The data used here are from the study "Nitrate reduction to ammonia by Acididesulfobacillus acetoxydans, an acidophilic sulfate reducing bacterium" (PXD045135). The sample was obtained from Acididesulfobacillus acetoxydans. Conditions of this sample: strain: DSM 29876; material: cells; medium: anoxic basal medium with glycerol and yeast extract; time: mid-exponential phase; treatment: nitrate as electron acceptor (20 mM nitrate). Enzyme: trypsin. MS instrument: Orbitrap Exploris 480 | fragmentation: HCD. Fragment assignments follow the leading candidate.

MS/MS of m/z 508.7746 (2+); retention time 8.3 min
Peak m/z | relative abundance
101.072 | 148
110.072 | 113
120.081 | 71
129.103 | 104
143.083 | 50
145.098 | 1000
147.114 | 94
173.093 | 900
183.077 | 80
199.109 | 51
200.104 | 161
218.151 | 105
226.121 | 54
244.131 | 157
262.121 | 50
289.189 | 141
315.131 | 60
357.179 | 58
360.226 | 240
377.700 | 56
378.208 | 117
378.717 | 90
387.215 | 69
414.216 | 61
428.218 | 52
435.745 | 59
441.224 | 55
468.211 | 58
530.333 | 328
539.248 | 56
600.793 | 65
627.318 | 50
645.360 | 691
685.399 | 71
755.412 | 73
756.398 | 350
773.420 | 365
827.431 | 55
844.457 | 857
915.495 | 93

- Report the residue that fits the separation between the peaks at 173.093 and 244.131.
  Delta = 71.038; match: alanine (A) (residue mass 71.037).

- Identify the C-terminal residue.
  Lysine, i.e. K.

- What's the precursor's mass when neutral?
  The expression (m/z − 1.00728) × 2 evaluates to 1015.535 Da.

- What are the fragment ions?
  147.114: y1; 218.151: y2; 289.189: y3; 360.226: y4; 530.333: y6; 645.360: y7; 773.420: y8; 387.215: y8^2+; 844.457: y9; 915.495: y10; 173.093: b2; 244.131: b3; 129.103: y1-H2O; 755.412: y8-H2O; 756.398: y8-NH3; 378.208: y8-H2O^2+; 827.431: y9-NH3; 414.216: y9-NH3^2+; 226.121: b3-H2O; 145.098: a2; 143.083: int AA; 200.104: int AQ; 315.131: int AQD; 357.179: int DGLA; 101.072: imm(Q)

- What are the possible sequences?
  TAAQDGLAAAK
Probability correct: 99%
Not ruled out: -

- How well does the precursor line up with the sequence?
  The computed m/z is 508.7722; the error is therefore +4.7 ppm.

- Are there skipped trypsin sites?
  Zero missed sites.

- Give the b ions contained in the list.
  b2 and b3.